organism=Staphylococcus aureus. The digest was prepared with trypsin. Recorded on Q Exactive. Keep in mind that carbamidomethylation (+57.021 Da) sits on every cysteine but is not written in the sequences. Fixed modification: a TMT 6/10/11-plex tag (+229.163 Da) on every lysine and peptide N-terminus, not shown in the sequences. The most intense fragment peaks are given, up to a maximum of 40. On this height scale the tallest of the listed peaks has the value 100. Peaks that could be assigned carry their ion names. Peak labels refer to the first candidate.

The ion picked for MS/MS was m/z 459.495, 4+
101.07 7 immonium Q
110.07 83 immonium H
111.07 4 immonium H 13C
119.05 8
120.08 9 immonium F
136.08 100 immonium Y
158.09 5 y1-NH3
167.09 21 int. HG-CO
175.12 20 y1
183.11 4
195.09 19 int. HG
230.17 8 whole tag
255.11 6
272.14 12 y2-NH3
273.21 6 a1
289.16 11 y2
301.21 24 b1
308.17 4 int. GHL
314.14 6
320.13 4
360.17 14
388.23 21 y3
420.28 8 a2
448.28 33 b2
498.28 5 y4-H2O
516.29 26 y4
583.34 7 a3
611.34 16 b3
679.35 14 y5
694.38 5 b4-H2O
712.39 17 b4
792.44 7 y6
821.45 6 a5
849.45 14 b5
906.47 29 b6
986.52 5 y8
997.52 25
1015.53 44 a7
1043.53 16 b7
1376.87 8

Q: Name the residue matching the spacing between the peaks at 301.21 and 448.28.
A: The spacing comes out at 147.07. That corresponds to phenylalanine (F), residue mass 147.07.

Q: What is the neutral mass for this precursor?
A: Result 1833.951 Da; calc: (m/z − 1.00728) × 4.

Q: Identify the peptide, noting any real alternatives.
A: AFYTHGHLYQVNR [99%]

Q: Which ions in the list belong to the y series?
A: y1, y2, y3, y4, y5, y6 and y8.

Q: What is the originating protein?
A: Phosphoesterase (QU38_12070, A0AA40JKR7), residues 74 to 86 (shared; other genes: 13).